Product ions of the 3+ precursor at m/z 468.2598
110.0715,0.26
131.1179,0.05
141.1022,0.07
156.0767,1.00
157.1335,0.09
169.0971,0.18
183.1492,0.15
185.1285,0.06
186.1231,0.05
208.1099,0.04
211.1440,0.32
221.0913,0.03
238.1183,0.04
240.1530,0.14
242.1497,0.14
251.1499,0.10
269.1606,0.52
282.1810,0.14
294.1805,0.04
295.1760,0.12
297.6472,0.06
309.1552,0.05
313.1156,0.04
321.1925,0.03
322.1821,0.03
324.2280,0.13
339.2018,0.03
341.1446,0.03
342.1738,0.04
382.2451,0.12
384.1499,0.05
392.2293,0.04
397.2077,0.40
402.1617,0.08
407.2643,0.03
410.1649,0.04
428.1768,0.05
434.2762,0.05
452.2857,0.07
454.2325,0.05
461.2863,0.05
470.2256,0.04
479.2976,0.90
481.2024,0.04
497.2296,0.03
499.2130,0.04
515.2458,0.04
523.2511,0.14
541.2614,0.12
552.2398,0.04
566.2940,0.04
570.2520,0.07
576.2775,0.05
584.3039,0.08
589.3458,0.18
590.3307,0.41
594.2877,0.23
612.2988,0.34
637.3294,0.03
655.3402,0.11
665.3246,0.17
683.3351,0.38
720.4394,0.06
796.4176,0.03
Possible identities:
* PALDGSAALQPLLH	99%
PTMs: none
Calculated monoisotopic mass: 1401.7616 Da
Error: -2.9 ppm
Matched intensity: 82%
Source protein: Interleukin-17 receptor D (IL17RD, Q8NFM7)
Protein positions: 635-648
Residues the ladder does not order: P1-A2
Marked peaks:
110.0715,0.26 (Imm-H)
131.1179,0.05 (?)
141.1022,0.07 (a2)
156.0767,1.00 (y1)
157.1335,0.09 (internal-AL-CO)
169.0971,0.18 (b2)
183.1492,0.15 (internal-PL-CO)
185.1285,0.06 (internal-AL)
186.1231,0.05 (?)
208.1099,0.04 (?)
211.1440,0.32 (internal-PL)
221.0913,0.03 (?)
238.1183,0.04 (?)
240.1530,0.14 (y4(2+))
242.1497,0.14 (internal-LQ)
251.1499,0.10 (y2-H2O)
269.1606,0.52 (y2)
282.1810,0.14 (b3)
294.1805,0.04 (?)
295.1760,0.12 (?)
297.6472,0.06 (?)
309.1552,0.05 (?)
313.1156,0.04 (?)
321.1925,0.03 (?)
322.1821,0.03 (?)
324.2280,0.13 (internal-PLL)
339.2018,0.03 (internal-LQP)
341.1446,0.03 (?)
342.1738,0.04 (?)
382.2451,0.12 (y3)
384.1499,0.05 (?)
392.2293,0.04 (?)
397.2077,0.40 (b4)
402.1617,0.08 (?)
407.2643,0.03 (?)
410.1649,0.04 (?)
428.1768,0.05 (?)
434.2762,0.05 (?)
452.2857,0.07 (internal-LQPL)
454.2325,0.05 (b5)
461.2863,0.05 (y4-H2O)
470.2256,0.04 (?)
479.2976,0.90 (y4)
481.2024,0.04 (?)
497.2296,0.03 (?)
499.2130,0.04 (?)
515.2458,0.04 (?)
523.2511,0.14 (b6-H2O)
541.2614,0.12 (b6)
552.2398,0.04 (?)
566.2940,0.04 (?)
570.2520,0.07 (?)
576.2775,0.05 (?)
584.3039,0.08 (a7)
589.3458,0.18 (?)
590.3307,0.41 (y5-NH3)
594.2877,0.23 (b7-H2O)
612.2988,0.34 (b7)
637.3294,0.03 (?)
655.3402,0.11 (a8)
665.3246,0.17 (b8-H2O)
683.3351,0.38 (b8)
720.4394,0.06 (y6)
796.4176,0.03 (b9)

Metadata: Sample source (organism): Homo sapiens. Peptides were fragmented with HCD.